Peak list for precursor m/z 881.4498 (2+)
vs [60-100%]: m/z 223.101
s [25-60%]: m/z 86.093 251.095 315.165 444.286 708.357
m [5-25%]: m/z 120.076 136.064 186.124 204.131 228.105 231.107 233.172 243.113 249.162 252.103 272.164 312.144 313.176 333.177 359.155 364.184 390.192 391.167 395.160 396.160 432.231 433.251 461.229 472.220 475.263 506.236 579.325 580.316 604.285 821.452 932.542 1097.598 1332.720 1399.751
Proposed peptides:
#1 SYISTGGGAFLEFVEGK: 0.80
Matched peaks:
m/z 315.165: y3-18
m/z 708.357: y6
m/z 364.184: b3
m/z 204.131: y2
m/z 821.452: y7
m/z 579.325: y5
m/z 333.177: y3
m/z 186.124: y2-18

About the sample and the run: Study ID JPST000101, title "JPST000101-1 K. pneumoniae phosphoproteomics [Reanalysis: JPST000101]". The material is from Klebsiella pneumoniae. Conditions of this sample: extract: phosphopeptide enrichment. The peptides come from proteins digested with trypsin. Run on TripleTOF 5600.